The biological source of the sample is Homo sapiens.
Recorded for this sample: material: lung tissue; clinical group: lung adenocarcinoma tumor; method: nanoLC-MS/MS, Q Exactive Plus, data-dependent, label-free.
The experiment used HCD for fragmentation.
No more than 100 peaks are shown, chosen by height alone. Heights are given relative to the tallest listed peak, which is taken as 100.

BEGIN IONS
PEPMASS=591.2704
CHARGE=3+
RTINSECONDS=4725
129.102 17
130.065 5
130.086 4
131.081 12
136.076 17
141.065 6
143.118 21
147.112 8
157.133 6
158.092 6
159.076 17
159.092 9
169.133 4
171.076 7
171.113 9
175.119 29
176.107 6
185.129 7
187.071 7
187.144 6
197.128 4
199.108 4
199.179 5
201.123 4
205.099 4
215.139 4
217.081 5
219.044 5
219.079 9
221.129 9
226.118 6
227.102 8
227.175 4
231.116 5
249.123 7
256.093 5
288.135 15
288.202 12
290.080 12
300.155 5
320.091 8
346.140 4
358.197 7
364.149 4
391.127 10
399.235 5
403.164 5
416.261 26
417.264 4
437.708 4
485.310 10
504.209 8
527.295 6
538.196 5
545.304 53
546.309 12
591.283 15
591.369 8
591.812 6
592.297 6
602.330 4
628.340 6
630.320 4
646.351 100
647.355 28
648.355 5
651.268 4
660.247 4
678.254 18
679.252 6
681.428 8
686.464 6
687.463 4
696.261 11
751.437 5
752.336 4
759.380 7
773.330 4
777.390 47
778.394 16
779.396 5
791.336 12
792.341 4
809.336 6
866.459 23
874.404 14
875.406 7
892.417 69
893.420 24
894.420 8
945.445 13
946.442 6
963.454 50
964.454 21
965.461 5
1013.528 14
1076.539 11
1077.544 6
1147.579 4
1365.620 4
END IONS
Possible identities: {"TFTDC[Carbamidomethyl]ALAN[Deamidated]MTEQIR": "very high"}
Formula: C73H118N20O27S2; Precursor error: -1.3 ppm; Protein: Collagen alpha-2(VI) chain (COL6A2, P12110); Location: 132-146; Taxon: Homo sapiens; Neutral mass: 1770.789 Da
Assigned peaks: y1 (175.12), y2 (288.20), y3 (416.26), y4 (545.30), y5 (646.35), y6 (777.39), y7 (892.42), y8 (963.45), y9 (1076.54), y10 (1147.58), b2 (249.12), b6 (696.26), y1-NH3 (158.09), y3-NH3 (399.24), y4-H2O (527.30), y5-H2O (628.34), y6-H2O (759.38), y7-H2O (874.40), y7-H2O++ (437.71), y8-H2O (945.45), b6-H2O (678.25), b7-H2O (791.34), a2 (221.13), int AL-CO (157.13), int AN[Deamidated]-CO (159.08), int AL (185.13), int AN[Deamidated] (187.07), int TD (217.08), int LAN[Deamidated] (300.16), int FTD-H2O (346.14), int FTD (364.15), y3 isotope (417.26), y4 isotope (546.31), y5 isotope (647.36), y5 2nd isotope (648.36), b6-H2O isotope (679.25), y6 isotope (778.39), y6 2nd isotope (779.40), b7-H2O isotope (792.34), y7-H2O isotope (875.41), y7 isotope (893.42), y7 2nd isotope (894.42), y8-H2O isotope (946.44), y8 isotope (964.45), y8 2nd isotope (965.46), y9 isotope (1077.54)